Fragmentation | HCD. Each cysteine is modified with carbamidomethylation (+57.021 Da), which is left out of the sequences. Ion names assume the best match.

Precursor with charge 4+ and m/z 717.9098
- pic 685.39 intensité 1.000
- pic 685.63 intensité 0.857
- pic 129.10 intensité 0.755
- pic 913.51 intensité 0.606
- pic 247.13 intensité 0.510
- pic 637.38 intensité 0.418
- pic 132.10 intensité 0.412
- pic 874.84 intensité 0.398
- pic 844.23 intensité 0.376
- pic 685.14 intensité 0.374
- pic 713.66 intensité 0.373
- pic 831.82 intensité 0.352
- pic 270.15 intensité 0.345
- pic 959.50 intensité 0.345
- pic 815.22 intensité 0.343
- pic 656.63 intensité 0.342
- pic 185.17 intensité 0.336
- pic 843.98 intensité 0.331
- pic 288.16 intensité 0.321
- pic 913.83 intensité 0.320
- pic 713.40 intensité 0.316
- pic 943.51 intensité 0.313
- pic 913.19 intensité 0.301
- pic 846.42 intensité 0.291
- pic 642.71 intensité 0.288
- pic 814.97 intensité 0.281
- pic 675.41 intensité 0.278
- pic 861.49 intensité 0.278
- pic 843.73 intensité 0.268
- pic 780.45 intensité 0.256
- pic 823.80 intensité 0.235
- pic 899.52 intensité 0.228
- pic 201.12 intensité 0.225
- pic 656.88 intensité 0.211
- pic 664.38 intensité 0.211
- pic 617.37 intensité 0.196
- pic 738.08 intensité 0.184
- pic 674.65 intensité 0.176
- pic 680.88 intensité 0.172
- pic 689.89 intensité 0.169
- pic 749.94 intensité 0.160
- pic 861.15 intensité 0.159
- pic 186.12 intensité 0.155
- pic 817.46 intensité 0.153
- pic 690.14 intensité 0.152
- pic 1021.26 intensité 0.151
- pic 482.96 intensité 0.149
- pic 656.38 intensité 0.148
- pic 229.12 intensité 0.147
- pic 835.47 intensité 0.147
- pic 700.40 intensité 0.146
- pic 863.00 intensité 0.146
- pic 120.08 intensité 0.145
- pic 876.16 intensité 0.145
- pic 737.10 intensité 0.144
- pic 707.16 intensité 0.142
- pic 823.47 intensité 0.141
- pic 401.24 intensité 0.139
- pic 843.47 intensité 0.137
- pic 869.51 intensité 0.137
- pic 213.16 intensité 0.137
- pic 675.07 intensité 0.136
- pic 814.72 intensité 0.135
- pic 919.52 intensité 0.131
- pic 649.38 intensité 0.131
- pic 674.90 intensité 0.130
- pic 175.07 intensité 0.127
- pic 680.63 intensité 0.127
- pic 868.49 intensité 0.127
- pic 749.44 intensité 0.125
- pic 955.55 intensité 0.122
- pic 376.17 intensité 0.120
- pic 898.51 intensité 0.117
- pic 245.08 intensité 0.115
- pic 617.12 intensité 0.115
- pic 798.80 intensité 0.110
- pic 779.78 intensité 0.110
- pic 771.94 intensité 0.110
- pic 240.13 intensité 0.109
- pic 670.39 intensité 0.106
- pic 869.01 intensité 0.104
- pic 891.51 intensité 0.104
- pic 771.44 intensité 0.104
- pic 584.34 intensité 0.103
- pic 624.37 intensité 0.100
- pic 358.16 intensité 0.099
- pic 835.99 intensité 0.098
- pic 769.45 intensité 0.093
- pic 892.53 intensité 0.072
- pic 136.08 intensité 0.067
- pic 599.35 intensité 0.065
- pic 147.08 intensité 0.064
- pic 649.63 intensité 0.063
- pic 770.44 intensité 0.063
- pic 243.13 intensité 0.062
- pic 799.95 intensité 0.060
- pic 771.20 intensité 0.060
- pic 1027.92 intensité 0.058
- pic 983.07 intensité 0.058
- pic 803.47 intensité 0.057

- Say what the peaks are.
  132.10 = y(1) +L; 247.13 = y(2) +D; 376.17 = y(3) +E; 846.42 = y(8); 959.50 = y(9) +L; 771.44 = y(16)++; 835.47 = y(17)++ +K; 899.52 = y(18)++ +K; 642.71 = y(20)+++ +GA; 780.45 = y(24)+++; 823.47 = y(25)+++ +E; 861.15 = y(26)+++ +L; 175.07 = b(2) +SS; 288.16 = b(3) +L; 401.24 = b(4) +L; 943.51 = b(9); 664.38 = b(13)++; 749.44 = b(15)++ +AV; 863.00 = b(18)++ +GGL; 891.51 = b(19)++ +G; 955.55 = b(20)++ +K; 637.38 = b(20)+++; 675.07 = b(21)+++ +L; 798.80 = b(25)+++; 831.82 = b(26)+++ +V; 874.84 = b(27)+++ +E; 913.19 = b(28)+++ +D; 229.12 = y(2)-H2O; 358.16 = y(3)-H2O; 270.15 = b(3)-H2O; 147.08 = a(2); 713.40 = precursor-H2O++++; 713.66 = precursor-NH3++++; 749.94 = b(15)++ iso1; 771.94 = y(16)++ iso1; 823.80 = y(25)+++ iso1; 861.49 = y(26)+++ iso1

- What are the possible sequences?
  SSLLEKGLDGAKKAVGGLGKLGKDAVEDL
Assignment confidence: 99%
Alternative assignments: none

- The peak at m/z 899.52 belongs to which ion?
  The identity of the m/z 899.52 peak is y(18)++: the last 18 residues (KKAVGGLGKLGKDAVEDL), charge 2+.

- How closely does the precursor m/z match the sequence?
  Theoretical m/z 717.9065; mass error +4.6 ppm.